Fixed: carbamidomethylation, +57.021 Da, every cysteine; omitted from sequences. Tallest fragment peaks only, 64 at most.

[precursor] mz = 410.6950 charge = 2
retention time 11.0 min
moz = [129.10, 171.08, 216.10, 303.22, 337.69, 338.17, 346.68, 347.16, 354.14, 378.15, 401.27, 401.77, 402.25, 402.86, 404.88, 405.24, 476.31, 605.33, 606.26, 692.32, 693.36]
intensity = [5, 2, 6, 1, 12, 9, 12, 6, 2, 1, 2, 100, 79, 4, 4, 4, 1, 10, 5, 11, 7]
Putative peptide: GASPETMK
Assignment confidence: strong, 90%
Other candidates: none
Formula: C33H57N9O13S; Monoisotopic mass: 819.3797 Da; Precursor mass error: -5.1 ppm; Explained intensity: 57%; Bond coverage: 2 of 7; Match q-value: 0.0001; Protein: Uncharacterized protein (AB1Y20_012576, A0AB34IJ68); Residues: 55-62; Order not shown by the fragments: G1-A2, P4-K8
Annotation: 605.33 y_5, 692.32 y_6, 346.68 y_6++, 216.10 b_3, 337.69 y_6-H2O++, 401.77 precursor-H2O++, 606.26 y_5 13C, 693.36 y_6 13C

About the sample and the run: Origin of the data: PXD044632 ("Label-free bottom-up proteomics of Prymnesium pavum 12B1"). Origin (species): Prymnesium parvum. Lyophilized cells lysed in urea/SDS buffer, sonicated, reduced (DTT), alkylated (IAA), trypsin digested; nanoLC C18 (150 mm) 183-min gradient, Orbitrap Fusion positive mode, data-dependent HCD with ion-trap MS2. Experimental condition: strain: 12B1; material: lyophilized cell pellet; extract: tryptic peptides (urea/SDS lysate). Peptides were produced with trypsin as the protease. Fragmentation: CID; instrument: Orbitrap Fusion. Fragment m/z values are accurate only to about 0.5.